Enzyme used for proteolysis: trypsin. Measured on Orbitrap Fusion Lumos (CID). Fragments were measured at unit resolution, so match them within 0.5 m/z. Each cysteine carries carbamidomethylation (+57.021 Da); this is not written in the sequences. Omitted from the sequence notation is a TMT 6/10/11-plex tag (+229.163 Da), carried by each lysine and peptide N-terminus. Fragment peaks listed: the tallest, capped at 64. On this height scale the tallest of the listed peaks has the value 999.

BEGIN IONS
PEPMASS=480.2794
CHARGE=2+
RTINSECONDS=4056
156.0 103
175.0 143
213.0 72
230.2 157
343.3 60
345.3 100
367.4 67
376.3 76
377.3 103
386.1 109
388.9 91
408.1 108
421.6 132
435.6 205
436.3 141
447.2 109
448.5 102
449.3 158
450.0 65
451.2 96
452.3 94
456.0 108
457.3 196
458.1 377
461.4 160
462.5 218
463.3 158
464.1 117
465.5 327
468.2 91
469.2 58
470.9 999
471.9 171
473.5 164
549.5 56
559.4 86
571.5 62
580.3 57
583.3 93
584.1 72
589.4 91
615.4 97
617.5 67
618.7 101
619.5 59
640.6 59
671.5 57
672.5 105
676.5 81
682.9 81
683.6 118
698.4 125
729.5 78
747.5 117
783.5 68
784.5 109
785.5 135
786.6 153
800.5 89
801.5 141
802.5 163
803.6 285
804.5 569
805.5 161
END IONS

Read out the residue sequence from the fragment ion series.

Neutral mass 958.544 Da (precursor m/z 480.2794, 2+).

Reading from the C-terminal end, the y series starts at water plus a proton (19.018):
y1 156.0: +137.0 = H
y2 213.0: +57.0 = G
y(n) 583.3: +370.3 = an unassigned stretch
Step from the final y ion to the whole peptide (MH+): 376.3 = F with the terminal +229.16

b fragments, read from the N-terminus, starting with one proton (1.007):
b1 377.3: +376.3 = F with the terminal +229.16
b3 589.4: +212.1 = perhaps D + P, or L/I + V (order unknown)
b4 676.5: +87.1 = S
b5 747.5: +71.0 = A
b6 804.5: +57.0 = G
Delta mass, final b ion to full peptide (MH+ minus water): 137.0 = H

The steps fix F{212.1}SAGH, where a mass stands for residues that they leave open.

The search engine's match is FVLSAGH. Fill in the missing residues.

The gap of 212.1 is VL, calculated 212.152.
The peptide's calculated mass is 958.544 Da.

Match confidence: highly likely
Fragment assignments: 470.9 (prec-18^2), 804.5 (b6), 458.1 (b2-18), 805.5 (b6 13C), 786.6 (b6-18), 747.5 (b5), 377.3 (b1), 156.0 (y1), 583.3 (y6), 589.4 (b3), 676.5 (b4), 729.5 (b5-18), 213.0 (y2), 571.5 (b3-18)